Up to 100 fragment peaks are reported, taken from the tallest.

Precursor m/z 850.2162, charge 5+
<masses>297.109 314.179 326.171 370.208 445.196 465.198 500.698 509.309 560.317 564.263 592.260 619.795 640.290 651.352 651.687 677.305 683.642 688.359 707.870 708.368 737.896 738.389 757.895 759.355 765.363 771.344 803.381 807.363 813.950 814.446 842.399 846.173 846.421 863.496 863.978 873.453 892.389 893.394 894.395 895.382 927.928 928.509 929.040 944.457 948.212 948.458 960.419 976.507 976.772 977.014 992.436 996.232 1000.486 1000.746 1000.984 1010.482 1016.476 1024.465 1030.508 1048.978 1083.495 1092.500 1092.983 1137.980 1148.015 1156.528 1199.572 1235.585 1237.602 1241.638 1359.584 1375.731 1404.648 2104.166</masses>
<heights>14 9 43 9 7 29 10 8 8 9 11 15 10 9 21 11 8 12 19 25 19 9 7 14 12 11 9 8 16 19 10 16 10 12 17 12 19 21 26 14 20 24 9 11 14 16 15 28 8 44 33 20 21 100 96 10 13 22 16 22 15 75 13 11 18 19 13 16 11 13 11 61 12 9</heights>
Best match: TFPLC[Carbamidomethyl]FDDHDPAVIHENASQPEVLVPIRLDMEIDGQ[Deamidated]K, probability 35%
Annotation: 651.687 y17+++; 708.368 y12++; 757.895 y13++; 814.446 y14++; 863.978 y15++; 928.509 y16++; 977.014 y17++; 1148.015 b20++; 1241.638 y22++

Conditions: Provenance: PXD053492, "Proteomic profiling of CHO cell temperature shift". In terms of species, the sample is from Cricetulus griseus. The sample: strain: CHO-K1 (monoclonal antibody producing); material: cells; medium: SFM-II; treatment: 37 °C (no shift). The digestion used trypsin. The spectra come from Orbitrap Eclipse, and fragmentation was by HCD.